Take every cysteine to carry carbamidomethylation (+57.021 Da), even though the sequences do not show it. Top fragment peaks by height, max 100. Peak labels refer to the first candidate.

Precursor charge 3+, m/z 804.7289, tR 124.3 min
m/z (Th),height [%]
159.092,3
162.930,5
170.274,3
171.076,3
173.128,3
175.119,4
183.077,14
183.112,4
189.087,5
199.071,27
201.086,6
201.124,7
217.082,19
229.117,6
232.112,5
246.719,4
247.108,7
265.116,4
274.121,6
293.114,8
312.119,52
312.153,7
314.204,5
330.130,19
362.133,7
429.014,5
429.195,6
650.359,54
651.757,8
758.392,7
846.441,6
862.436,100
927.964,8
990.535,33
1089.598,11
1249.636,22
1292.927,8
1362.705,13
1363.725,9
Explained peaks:
175.12: y(1)
650.36: y(5)
862.44: y(7)
990.54: y(8)
1089.60: y(9)
1249.64: y(10)
1362.71: y(11)
846.44: y(14)²⁺
927.96: y(15)²⁺
201.09: b(2)
330.13: b(3)
429.20: b(4)
183.08: b(2)-H2O
312.12: b(3)-H2O
173.13: internal SI-CO
183.11: internal SI-H2O
189.09: internal SE-CO
199.07: internal SE-H2O
201.12: internal SI
217.08: internal SE
229.12: internal EV
265.12: internal EY-CO
274.12: internal LC
293.11: internal EY
312.15: internal PDV
314.20: internal SIL
ID: [Acetyl]-ASEVEYESILCVKPDVNVYR
P(correct): 99%
Formula: C106H166N26O36S
Mass error: -1.2 ppm
Stretches of unproven order: A1-S2, E7-I9, P14-D15, V16-Y19

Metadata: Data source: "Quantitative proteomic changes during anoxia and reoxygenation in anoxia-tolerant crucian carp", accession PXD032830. The sample: organism: Carassius carassius. Digestion protease: trypsin. The peptides were measured on Q Exactive.